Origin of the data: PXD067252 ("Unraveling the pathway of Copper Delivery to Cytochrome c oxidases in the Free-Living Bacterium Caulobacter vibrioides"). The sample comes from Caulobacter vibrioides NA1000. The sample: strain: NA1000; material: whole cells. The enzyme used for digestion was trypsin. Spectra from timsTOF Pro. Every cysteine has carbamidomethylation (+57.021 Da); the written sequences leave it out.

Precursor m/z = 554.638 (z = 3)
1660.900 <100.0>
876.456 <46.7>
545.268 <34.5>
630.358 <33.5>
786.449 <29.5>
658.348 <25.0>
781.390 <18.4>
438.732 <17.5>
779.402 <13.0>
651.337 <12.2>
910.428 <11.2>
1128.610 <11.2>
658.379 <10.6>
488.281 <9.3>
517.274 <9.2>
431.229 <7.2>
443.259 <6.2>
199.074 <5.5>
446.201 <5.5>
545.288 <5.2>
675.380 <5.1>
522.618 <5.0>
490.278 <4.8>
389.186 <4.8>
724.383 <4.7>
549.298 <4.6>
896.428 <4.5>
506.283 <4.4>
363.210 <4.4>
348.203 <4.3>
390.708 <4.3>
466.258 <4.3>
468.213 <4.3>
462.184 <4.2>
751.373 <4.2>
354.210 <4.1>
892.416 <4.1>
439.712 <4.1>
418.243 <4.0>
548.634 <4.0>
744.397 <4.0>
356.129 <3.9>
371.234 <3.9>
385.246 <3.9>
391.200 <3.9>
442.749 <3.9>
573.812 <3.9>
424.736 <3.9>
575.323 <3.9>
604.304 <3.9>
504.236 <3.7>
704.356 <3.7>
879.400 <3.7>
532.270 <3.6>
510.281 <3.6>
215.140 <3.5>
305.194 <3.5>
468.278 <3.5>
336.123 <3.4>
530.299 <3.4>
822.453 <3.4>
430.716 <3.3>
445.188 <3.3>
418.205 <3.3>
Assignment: RSDSVIKPQYAIER - 99%
Molecular formula: C72H120N22O23
Matched intensity: 43%
Backbone bonds with an ion: 8 of 13
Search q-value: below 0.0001
Species: Caulobacter vibrioides
Neutral mass: 1660.892 Da
Residues the ladder does not order: R1-S4, A11-E13
Fragment assignments: y7 (876.456), b5 (545.268), a6 (630.358), b7 (786.449), b6 (658.348), y7^2 (438.732), y6 (779.402), y5 (651.337), y4 (488.281), a5 (517.274), b4 (446.201), b9^2 (506.283), prec-H2O^3 (548.634), b13^2 (744.397), a4 (418.205)